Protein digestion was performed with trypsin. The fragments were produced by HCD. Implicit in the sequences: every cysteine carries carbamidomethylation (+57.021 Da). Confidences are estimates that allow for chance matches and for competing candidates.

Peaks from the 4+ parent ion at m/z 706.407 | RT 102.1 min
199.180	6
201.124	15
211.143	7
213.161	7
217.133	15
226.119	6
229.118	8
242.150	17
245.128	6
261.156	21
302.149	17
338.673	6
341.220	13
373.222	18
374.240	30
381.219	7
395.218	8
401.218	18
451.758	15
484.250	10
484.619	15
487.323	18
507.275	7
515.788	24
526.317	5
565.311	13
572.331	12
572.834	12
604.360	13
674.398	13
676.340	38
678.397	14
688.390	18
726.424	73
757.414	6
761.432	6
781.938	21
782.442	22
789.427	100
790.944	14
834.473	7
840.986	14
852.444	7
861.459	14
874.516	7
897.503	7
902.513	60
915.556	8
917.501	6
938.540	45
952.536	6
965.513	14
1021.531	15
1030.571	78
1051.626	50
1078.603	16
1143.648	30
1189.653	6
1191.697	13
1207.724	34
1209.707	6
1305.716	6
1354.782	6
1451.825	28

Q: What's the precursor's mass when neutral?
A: (m/z − 1.00728) × 4 = 2821.599 Da.

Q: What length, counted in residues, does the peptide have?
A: Residue count: 24.

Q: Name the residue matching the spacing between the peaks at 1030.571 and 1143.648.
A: Observed difference: 113.077. Matching residue: leucine or isoleucine (L/I). Residue mass: 113.084.

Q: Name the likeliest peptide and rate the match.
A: N[Deamidated]LRYQLLQLVEPFGVISNHLILNK
Match probability: 85%
Runners-up: NLRYQ[Deamidated]LLQLVEPFGVISNHLILNK - 10%
Same sequence; the site is what is uncertain.

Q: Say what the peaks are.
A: b6 at 789.427, b8 at 1030.571, y13(2+) at 726.424, b7 at 902.513, y9 at 1051.626, y8 at 938.540, b5 at 676.340, y11 at 1207.724, y3 at 374.240, b9 at 1143.648, y13 at 1451.825, b8(2+) at 515.788, y14-18(2+) 13C at 782.442, y2 at 261.156, y14-18(2+) at 781.938, y4 at 487.323, internal PFGV at 401.218, internal QL at 242.150, internal PFG at 302.149, internal PF-28 at 217.133, a2 at 201.124, b7(2+) at 451.758, y13(3+) at 484.619, y14(2+) at 790.944, internal QLV at 341.220, y11(2+) at 604.360, b9(2+) 13C at 572.834, b9(2+) at 572.331, b2 at 229.118, b6(2+) at 395.218, internal LV at 213.161, a7 at 874.516, b8-17(2+) at 507.275, y7-17 at 834.473, a6 at 761.432, y17-17(2+) at 952.536, internal PF at 245.128, b5(2+) at 338.673, y12 at 1354.782, y9(2+) at 526.317